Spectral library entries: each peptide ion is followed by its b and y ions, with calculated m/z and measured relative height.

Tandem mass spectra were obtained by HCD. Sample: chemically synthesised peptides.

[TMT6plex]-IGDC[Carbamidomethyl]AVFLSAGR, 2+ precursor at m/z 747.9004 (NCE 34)
175.119[38%] <y1>
232.140[8%] <y2>
303.178[10%] <y3>
343.254[57%] <b1>
390.210[16%] <y4>
400.276[12%] <b2>
503.294[9%] <y5>
515.303[100%] <b3>
650.362[14%] <y6>
675.333[10%] <b4>
746.370[33%] <b5>
749.430[9%] <y7>
820.468[8%] <y8>
845.439[44%] <b6>
980.498[55%] <y9>
992.507[23%] <b7>
1095.525[5%] <y10>
1105.591[10%] <b8>
1152.547[36%] <y11>
1192.623[4%] <b9>
1263.661[2%] <b10>
1320.682[7%] <b11>

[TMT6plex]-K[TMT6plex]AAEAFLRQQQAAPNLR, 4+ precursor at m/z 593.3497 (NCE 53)
175.119[100%] <y1>
250.153[2%] <y4(2+)>
288.203[15%] <y2>
294.218[19%] <b1(2+)>
329.736[14%] <b2(2+)>
365.255[30%] <b3(2+)>
385.219[16%] <y7(2+)>
402.246[7%] <y3>
429.776[96%] <b4(2+)>
432.249[2%] <y11(3+)>
449.283[3%] <b8(3+)>
465.295[55%] <b5(2+)>
499.299[26%] <y4>
534.656[5%] <b10(3+)>
538.829[26%] <b6(2+)>
570.336[12%] <y5>
577.342[4%] <b11(3+)>
587.428[10%] <b1>
595.371[6%] <b7(2+)>
601.021[1%] <b12(3+)>
641.373[12%] <y6>
658.465[2%] <b2>
673.421[5%] <b8(2+)>
729.502[2%] <b3>
769.432[5%] <y7>
801.480[2%] <b10(2+)>
858.545[8%] <b4>
897.490[3%] <y8>
929.582[5%] <b5>
1025.549[3%] <y9>
1076.651[3%] <b6>

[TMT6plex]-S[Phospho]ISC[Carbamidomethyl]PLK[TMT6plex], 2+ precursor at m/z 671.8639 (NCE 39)
376.276[99%] <y1>
397.169[24%] <b1>
489.360[12%] <y2>
586.413[100%] <y3>
746.443[24%] <y4>
833.475[30%] <y5>
946.559[12%] <y6>

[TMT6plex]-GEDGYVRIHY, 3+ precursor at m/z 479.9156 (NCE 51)
182.081[8%] <y1>
287.192[29%] <b1>
319.140[16%] <y2>
416.234[42%] <b2>
503.761[3%] <b7(2+)>
531.261[100%] <b3>
588.283[61%] <b4>
687.394[3%] <y5>
751.346[25%] <b5>
850.414[7%] <b6>

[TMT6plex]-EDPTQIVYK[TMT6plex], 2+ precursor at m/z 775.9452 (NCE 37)
359.213[21%] <b1>
376.276[24%] <y1>
474.240[100%] <b2>
539.339[36%] <y2>
571.292[2%] <b3>
638.407[24%] <y3>
672.340[6%] <b4>
751.492[10%] <y4>
800.399[25%] <b5>
879.550[4%] <y5>
913.483[16%] <b6>
980.598[2%] <y6>
1012.551[10%] <b7>
1077.651[25%] <y7>
1175.615[4%] <b8>
1192.677[3%] <y8>

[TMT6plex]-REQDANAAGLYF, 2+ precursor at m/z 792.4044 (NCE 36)
166.086[5%] <y1>
329.150[16%] <y2>
386.271[4%] <b1>
472.243[30%] <b6(2+)>
499.255[6%] <y4>
507.762[31%] <b7(2+)>
515.314[2%] <b2>
543.281[32%] <b8(2+)>
571.791[100%] <b9(2+)>
628.333[15%] <b10(2+)>
643.372[2%] <b3>
758.399[17%] <b4>
829.437[3%] <b5>
943.479[8%] <b6>
1014.517[7%] <b7>
1085.554[6%] <b8>
1142.575[36%] <b9>
1255.659[9%] <b10>

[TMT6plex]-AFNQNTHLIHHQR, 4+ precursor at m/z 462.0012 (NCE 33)
175.119[35%] <y1>
220.622[100%] <y3(2+)>
289.151[28%] <y4(2+)>
301.207[84%] <b1>
303.178[48%] <y2>
314.179[18%] <y7(3+)>
347.862[13%] <y8(3+)>
402.235[31%] <y6(2+)>
440.236[93%] <y3>
448.276[94%] <b2>
470.765[58%] <y7(2+)>
521.289[42%] <y8(2+)>
521.767[41%] <b7(2+)>
562.319[60%] <b3>
577.295[56%] <y4>
578.309[87%] <y9(2+)>
634.851[10%] <b9(2+)>
690.379[73%] <y5>
703.381[8%] <b10(2+)>
803.464[32%] <y6>

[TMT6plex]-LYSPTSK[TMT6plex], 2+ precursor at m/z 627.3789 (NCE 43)
343.254[100%] <b1>
376.276[65%] <y1>
463.308[34%] <y2>
506.318[57%] <b2>
564.355[15%] <y3>
593.350[35%] <b3>
661.408[71%] <y4>
748.440[33%] <y5>
791.450[4%] <b5>
911.504[18%] <y6>

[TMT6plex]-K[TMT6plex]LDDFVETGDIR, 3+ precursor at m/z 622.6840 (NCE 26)
175.119[3%] <y1>
288.203[76%] <y2>
408.273[15%] <b3(2+)>
465.787[21%] <b4(2+)>
539.321[6%] <b5(2+)>
588.855[9%] <b6(2+)>
653.376[9%] <b7(2+)>
703.900[3%] <b8(2+)>
789.924[100%] <b10(2+)>
936.479[6%] <y8>
1051.505[3%] <y9>